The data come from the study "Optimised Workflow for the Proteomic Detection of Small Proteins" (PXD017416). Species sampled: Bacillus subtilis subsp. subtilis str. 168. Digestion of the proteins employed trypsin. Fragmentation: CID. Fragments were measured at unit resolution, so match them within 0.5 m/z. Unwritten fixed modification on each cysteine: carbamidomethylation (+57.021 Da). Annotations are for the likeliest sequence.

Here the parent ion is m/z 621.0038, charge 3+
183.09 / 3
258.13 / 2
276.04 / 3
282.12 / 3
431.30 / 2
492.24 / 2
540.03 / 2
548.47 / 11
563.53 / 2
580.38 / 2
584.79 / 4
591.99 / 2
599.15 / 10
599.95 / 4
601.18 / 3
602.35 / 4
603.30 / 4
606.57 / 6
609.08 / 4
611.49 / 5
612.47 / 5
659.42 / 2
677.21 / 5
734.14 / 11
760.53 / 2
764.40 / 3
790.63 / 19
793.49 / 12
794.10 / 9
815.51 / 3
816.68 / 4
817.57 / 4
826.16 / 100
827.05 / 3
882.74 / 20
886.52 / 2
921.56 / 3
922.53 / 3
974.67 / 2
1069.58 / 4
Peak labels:
276.04 → y2 +EK
584.79 → y9 2+
734.14 → y12 2+ +NAL
790.63 → y13 2+ +L
826.16 → y14 2+ +A
882.74 → y15 2+ +L
282.12 → b3 +PLA
580.38 → b6 +LNA
793.49 → b14 2+
258.13 → y2-H2O
492.24 → b5-NH3
921.56 → b9-H2O
183.09 → a2
Ranking:
1. PLALNALVFFNNRDEK 99%
Formula: C85H133N23O24
Monoisotopic mass: 1859.9894 Da
Matched intensity: 63%
Bonds covered: 7 of 15
Species: Bacillus subtilis
Order not shown by the fragments: N5-A6, V8-D14, E15-K16